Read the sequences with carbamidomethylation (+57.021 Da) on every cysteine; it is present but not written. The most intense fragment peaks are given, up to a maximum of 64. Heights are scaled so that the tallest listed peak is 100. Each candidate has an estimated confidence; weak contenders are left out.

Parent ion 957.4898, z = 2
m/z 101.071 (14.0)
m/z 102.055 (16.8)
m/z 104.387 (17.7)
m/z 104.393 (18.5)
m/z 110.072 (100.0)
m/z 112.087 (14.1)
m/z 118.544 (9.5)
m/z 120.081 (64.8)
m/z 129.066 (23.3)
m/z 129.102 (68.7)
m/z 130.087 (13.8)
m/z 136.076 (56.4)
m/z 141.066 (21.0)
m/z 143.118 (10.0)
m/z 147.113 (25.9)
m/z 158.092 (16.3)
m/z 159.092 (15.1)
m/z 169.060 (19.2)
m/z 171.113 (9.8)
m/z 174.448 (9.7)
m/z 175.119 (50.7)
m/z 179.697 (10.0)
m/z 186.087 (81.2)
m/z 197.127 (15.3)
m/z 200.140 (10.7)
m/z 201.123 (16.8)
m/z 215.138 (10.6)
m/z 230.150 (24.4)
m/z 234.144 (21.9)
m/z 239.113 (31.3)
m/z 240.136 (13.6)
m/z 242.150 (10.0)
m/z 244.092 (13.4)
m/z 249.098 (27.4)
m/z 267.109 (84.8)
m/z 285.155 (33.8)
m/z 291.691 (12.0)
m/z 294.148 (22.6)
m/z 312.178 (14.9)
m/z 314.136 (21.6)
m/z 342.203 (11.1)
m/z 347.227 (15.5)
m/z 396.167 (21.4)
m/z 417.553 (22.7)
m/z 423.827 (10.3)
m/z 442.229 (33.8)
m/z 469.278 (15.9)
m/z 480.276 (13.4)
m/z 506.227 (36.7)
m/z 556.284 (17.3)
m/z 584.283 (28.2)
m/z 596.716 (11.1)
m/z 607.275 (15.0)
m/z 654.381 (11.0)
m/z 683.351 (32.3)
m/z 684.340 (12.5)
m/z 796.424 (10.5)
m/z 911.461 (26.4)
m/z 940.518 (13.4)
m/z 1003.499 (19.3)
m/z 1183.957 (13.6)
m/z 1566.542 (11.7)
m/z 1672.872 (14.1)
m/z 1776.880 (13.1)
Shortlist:
#1 HEFGIVIDPVTVTPDM[Oxidation]K: 99%
Chemical formula: C86H136N20O27S
Calculated monoisotopic mass: 1912.9605 Da
Precursor mass error: +2.4 ppm
Intensity explained: 47%
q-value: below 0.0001
Protein match: Inosine-5'-monophosphate dehydrogenase (guaB, A0ABR4REA7)
Species: Bordetella bronchiseptica
Neutral mass: 1912.965 Da
Ions assigned: y(1)+ 147.113, y(2)+ 294.148, y(4)+ 506.227, y(5)+ 607.275, b(2)+ 267.109, b(5)+ 584.283, b(6)+ 683.351, b(8)+ 911.461, y(1)-H2O+ 129.102, y(1)-NH3+ 130.087, y(2)-CH4SO+ 230.150, y(4)-CH4SO+ 442.229, b(2)-H2O+ 249.098, b(3)-H2O+ 396.167, a(2)+ 239.113, a(5)+ 556.284, TPD internal 314.136, immonium E 102.055, immonium H 110.072, immonium F 120.081

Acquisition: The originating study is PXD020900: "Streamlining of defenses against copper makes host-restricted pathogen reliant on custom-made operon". Sample source (organism): Bordetella bronchiseptica. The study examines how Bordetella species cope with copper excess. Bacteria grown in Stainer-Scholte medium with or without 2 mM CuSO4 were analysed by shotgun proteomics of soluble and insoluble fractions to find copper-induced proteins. Sample conditions: material: cells; medium: Stainer-Scholte medium. Digestion of the proteins employed trypsin. Run on Q Exactive.